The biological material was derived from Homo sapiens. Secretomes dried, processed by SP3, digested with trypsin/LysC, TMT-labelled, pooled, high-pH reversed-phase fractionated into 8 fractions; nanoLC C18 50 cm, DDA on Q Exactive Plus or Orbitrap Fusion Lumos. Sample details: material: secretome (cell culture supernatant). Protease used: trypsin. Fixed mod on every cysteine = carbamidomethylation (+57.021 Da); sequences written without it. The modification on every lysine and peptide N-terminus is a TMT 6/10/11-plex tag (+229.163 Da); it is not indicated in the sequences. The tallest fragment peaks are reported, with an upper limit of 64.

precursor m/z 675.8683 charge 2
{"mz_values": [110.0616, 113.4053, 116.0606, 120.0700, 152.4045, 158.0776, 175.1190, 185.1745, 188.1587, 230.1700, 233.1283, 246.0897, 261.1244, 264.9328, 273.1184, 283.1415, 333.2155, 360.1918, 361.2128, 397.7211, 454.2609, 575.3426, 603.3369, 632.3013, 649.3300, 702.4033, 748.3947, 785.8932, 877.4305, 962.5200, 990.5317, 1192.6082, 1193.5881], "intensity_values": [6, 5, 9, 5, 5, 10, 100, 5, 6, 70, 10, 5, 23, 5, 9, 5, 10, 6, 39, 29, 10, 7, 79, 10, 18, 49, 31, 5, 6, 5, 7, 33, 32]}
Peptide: MLEVPYVDR
Assignment confidence: almost certain, 99%
Monoisotopic mass: 1349.7216 Da
Explained intensity: 73%
Bonds covered: 6 of 8
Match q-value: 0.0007
Taxon: Homo sapiens
Measured neutral mass: 1349.722 Da
Order not fixed by the main ion series: P5-Y6, V7-D8
Identified fragments:
y1+	175.1190
tag ion	230.1700
internal PY-CO	233.1283
internal PY	261.1244
y2-NH3+	273.1184
a1+	333.2155
internal VPY	360.1918
b1+	361.2128
a3+	575.3426
b3+	603.3369
y5-NH3+	632.3013
y5+	649.3300
b4+	702.4033
y6+	748.3947
y7+	877.4305
b6+	962.5200
y8+	990.5317